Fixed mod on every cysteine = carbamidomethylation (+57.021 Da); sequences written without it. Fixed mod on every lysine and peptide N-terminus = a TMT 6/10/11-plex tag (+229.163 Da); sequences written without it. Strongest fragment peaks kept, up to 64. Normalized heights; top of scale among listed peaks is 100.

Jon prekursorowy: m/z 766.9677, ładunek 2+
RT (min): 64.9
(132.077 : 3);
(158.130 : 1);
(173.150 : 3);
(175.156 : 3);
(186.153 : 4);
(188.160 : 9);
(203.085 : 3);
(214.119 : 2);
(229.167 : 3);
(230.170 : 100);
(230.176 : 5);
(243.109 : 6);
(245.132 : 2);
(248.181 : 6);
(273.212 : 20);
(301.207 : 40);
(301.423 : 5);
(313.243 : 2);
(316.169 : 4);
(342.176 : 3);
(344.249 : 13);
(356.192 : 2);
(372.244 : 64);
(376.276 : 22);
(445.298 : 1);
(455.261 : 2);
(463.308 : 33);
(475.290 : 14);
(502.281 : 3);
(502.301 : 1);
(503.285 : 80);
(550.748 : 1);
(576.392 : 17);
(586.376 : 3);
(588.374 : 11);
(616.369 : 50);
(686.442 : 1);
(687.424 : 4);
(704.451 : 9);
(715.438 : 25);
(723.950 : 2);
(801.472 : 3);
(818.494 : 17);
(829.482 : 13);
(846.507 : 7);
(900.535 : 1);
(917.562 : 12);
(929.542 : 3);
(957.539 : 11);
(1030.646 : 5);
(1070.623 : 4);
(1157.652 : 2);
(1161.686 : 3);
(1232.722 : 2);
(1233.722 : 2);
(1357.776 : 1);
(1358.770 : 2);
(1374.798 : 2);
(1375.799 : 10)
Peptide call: AAMIVNQLSK (confidence 99%)
Chemical formula: C62[13C]8H123N15[15N]2O18S; Species: Mus musculus; Stretches of unproven order: none
Assigned peaks:
376.276 → y1
463.308 → y2
576.392 → y3
704.451 → y4
818.494 → y5
917.562 → y6
1030.646 → y7
1161.686 → y8
1232.722 → y9
301.207 → b1
372.244 → b2
503.285 → b3
616.369 → b4
715.438 → b5
829.482 → b6
957.539 → b7
1070.623 → b8
1157.652 → b9
445.298 → y2-H2O
686.442 → y4-H2O
687.424 → y4-NH3
801.472 → y5-NH3
900.535 → y6-NH3
273.212 → a1
344.249 → a2
475.290 → a3
588.374 → a4
929.542 → a7
203.085 → internal-AM
214.119 → internal-VN
243.109 → internal-NQ
245.132 → internal-MI
316.169 → internal-AMI
342.176 → internal-VNQ
356.192 → internal-NQL
455.261 → internal-IVNQ
230.170 → cleaved tag
1233.722 → y9 iso1

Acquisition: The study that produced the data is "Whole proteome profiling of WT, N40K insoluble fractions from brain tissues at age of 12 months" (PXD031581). The specimen is from Mus musculus. Experimental condition: run type: fraction series; material: hippocampus; time: 12 months of age; extract: RIPA-insoluble fraction (8 M urea, 2% SDS); tmt mix: wild type and N40K transgenic; fraction: 35. The digest was prepared with trypsin. Instrument: Q Exactive HF, HCD.